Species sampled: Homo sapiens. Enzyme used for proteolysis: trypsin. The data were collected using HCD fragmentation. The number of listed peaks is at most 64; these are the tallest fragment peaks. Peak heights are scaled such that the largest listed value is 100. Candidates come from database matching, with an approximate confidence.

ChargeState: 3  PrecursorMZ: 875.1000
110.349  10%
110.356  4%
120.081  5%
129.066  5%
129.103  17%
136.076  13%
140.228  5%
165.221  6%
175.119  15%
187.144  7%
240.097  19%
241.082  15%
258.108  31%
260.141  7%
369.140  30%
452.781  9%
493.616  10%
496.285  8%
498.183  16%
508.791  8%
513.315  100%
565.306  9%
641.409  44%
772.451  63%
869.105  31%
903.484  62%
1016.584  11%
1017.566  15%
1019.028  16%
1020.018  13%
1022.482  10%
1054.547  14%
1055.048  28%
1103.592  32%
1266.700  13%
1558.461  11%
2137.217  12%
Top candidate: QEQ[Deamidated]EASPDRTTLYSLMMKPIQR
Reliability: 70%
Next best: QEQEASPDRTTLYSLMMKPIQR with an M+1 precursor (prob. 15%); Q[Deamidated]EQEASPDRTTLYSLMMKPIQR (prob. 5%)
Precursor neutral mass: 2622.278 Da
Interpreted peaks (best match): immonium Y at 136.076; y1 at 175.119; b2-H2O at 240.097; b2-NH3 at 241.082; b2 at 258.108; int MK at 260.141; b3-H2O at 369.140; y4-NH3 at 496.285; b4-H2O at 498.183; y8²⁺ at 508.791; y4 at 513.315; y5 at 641.409; y6 at 772.451; precursor-H2O³⁺ at 869.105; y7 at 903.484; y8 at 1016.584; y17²⁺ at 1019.028; y18²⁺ at 1054.547; y18²⁺ isotope at 1055.048; y9 at 1103.592